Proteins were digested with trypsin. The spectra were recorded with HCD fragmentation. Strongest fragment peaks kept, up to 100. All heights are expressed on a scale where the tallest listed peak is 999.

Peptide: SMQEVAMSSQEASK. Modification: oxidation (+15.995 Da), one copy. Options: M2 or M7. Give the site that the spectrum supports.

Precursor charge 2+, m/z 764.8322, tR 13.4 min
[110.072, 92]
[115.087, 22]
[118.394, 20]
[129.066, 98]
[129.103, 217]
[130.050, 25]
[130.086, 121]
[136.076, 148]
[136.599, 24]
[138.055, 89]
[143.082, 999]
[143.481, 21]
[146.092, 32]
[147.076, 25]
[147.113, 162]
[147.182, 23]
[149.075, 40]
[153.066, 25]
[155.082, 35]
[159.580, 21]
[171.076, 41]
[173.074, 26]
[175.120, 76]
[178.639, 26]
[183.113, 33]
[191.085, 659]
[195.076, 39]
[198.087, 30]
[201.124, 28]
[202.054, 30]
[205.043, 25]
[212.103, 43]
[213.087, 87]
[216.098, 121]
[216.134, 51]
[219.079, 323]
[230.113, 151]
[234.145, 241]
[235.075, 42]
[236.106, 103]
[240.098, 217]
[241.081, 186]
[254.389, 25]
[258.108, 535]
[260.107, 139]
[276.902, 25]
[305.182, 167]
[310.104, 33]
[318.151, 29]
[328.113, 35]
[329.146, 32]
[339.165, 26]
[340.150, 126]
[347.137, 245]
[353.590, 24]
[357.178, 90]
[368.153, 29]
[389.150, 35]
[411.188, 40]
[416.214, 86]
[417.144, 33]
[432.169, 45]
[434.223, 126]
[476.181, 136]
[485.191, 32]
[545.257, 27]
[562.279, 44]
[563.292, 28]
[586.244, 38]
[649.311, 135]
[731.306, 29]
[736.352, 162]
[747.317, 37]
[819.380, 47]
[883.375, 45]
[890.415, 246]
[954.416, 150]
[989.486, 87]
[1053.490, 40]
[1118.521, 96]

Agreement with b(2) at 219.079, b(3) at 347.137 and y(9) at 954.416 is found for M7 but not for M2. SMQEVAM[Oxidation]SSQEASK, with M7 as the site.

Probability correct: 0.99
What each peak is: {"y(1)-18": 129.103, "y(1)-17": 130.086, "y(1)": 147.113, "a(2)": 191.085, "y(2)-18": 216.134, "b(2)": 219.079, "y(2)": 234.145, "y(3)": 305.182, "internal QEA": 329.146, "internal QEV-18": 339.165, "b(3)": 347.137, "internal QEV": 357.178, "internal MQE": 389.150, "y(4)-18": 416.214, "internal SSQE": 432.169, "y(4)": 434.223, "b(4)": 476.181, "y(5)-17": 545.257, "y(5)": 562.279, "y(6)": 649.311, "y(7)": 736.352, "y(8)-64": 819.380, "y(8)": 883.375, "y(9)-64": 890.415, "y(9)": 954.416, "y(10)-64": 989.486, "y(10)": 1053.490}